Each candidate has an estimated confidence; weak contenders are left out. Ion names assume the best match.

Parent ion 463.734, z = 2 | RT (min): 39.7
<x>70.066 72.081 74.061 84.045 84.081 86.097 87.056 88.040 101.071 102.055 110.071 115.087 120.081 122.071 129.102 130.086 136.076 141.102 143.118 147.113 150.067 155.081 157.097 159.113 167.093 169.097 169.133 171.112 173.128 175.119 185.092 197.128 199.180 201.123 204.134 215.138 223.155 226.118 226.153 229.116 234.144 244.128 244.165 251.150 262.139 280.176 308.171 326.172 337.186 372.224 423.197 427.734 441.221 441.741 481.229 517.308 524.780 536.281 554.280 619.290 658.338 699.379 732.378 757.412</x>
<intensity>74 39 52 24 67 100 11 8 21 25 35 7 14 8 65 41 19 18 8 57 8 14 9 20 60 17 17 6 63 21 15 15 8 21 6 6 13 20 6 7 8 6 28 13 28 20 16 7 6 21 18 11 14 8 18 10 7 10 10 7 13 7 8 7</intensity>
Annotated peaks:
86.097  immonium L/I
84.081  immonium K-NH3
129.102  y1-H2O
167.093  a1
147.113  y1
130.086  y1-NH3
110.071  immonium H
262.139  y2
102.055  immonium E
84.045  immonium E-H2O
280.176  a2
423.197  b3
308.171  b2
536.281  b4
732.378  y6
88.040  immonium D
619.290  y5
244.128  y2-H2O
Sequence: (cam)-HLDIEDK [50%] / H(cam)LDIEDK [35%]
Localization is not certain.
Species: Mus musculus
Observed mass: 925.453 Da

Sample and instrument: Source organism: Mus musculus. Sample details: genotype: wild type. For digestion, trypsin was used. Instrument and fragmentation method: Q Exactive Plus, HCD.